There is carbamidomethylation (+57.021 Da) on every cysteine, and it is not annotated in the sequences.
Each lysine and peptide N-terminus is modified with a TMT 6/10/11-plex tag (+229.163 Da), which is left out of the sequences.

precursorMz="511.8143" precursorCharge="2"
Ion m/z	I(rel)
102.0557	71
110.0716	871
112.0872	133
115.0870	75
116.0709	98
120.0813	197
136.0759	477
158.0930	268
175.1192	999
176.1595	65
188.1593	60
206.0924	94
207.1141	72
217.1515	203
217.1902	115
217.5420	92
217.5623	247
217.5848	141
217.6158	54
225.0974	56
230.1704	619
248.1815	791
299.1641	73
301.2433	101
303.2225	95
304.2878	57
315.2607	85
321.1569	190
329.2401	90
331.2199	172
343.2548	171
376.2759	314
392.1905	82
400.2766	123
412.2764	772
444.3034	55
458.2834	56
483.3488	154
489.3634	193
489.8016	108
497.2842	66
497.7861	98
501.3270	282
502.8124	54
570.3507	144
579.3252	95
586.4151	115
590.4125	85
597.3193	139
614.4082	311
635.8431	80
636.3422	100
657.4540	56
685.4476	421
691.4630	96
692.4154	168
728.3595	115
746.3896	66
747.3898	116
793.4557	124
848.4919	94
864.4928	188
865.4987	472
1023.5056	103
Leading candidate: TIGIAYR - 0.99
Mods: only the fixed ones
Molecular formula: C44[13C]4H80N11[15N]O12
Calculated mass: 1021.6123 Da
Share of listed intensity explained: 37%
Bond coverage: 6 of 6
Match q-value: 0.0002
Residues whose order the peaks leave open: none
What each peak is: 112.09: Imm-R-NH3 | 136.08: Imm-Y | 158.09: y1-NH3 | 175.12: y1 | 230.17: cleaved tag | 303.22: a1 | 321.16: y2-NH3 | 331.22: b1 | 392.19: y3-NH3 | 444.30: b2 | 501.33: b3 | 502.81: parent-H2O^2+ | 579.33: y5 | 586.42: a4 | 614.41: b4 | 657.45: a5 | 685.45: b5 | 692.42: y6

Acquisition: The sample originates from Rattus norvegicus. Recorded for this sample: material: adenohypophysis; multiplexed conditions: negative control and GnRH (gonadorelin) treated. The digesting enzyme was trypsin. MS2 spectra: HCD, acquired on Q Exactive HF.